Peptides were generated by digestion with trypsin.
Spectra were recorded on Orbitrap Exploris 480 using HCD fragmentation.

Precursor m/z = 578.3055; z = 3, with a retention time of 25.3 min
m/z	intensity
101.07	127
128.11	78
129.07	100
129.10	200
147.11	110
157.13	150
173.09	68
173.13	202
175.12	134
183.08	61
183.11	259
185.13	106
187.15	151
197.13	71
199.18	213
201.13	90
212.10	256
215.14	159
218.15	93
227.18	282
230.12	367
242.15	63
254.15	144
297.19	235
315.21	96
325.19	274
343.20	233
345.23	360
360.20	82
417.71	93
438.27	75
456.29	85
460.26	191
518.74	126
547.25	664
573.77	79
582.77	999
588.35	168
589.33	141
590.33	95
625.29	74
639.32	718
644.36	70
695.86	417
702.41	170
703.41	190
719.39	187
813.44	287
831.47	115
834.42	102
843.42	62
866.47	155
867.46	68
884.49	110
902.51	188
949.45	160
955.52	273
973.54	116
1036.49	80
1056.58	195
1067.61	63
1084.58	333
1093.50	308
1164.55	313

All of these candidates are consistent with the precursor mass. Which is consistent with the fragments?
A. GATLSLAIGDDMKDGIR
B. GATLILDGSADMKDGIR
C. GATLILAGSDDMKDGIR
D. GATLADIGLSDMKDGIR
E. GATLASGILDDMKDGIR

Answer: C, GATLILAGSDDMKDGIR. b and y ions matched in the spectrum: 12 for A, 15 for B, 20 for C, 11 for D and 12 for E.

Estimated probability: 99%
Peak labels:
mz,ion
101.07,a2
129.07,b2
157.13,LA-28 internal
173.09,AT internal
175.12,y1
185.13,LA internal
187.15,TL-28 internal
197.13,TL-18 internal
199.18,LI-28 internal
212.10,b3-18
215.14,TL internal
227.18,LI internal
230.12,b3
242.15,LAG internal
315.21,a4
325.19,b4-18
343.20,b4
345.23,y3
360.20,y6(2+)
417.71,y7(2+)
438.27,b5-18
456.29,b5
460.26,y4
518.74,y9(2+)
547.25,y10(2+)
573.77,y11-18(2+)
582.77,y11(2+)
588.35,y5
639.32,y12(2+)
695.86,y13(2+)
719.39,y6
834.42,y7
949.45,y8
1036.49,y9
1093.50,y10
1164.55,y11